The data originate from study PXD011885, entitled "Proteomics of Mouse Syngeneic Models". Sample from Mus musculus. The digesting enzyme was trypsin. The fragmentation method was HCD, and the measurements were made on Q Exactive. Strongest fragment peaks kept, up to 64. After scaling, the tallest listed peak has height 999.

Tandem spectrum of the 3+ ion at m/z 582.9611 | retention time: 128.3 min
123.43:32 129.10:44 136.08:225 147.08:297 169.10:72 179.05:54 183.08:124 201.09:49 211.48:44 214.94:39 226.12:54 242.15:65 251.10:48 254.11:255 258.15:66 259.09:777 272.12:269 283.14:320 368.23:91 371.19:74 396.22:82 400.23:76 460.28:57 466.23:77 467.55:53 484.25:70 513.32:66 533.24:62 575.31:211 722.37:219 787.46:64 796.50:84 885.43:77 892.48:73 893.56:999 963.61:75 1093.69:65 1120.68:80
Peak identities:
460.28	y4
575.31	y5
722.37	y6
885.43	y7
242.15	b2
129.10	y1-18
258.15	y2-18
136.08	imm. Y
Sequence: IQFGTLSDYFDALEK, 90%
Modified residues: none | Molecular formula: C81H119N17O26 | Explained intensity: 18% | Backbone bonds with an ion: 5 of 14 | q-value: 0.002 | Source protein: Alpha-mannosidase 2 (Man2a1, P27046) | Protein positions: 458-472 | Order taken from the database: I1-Q2, F3-D8, A12-K15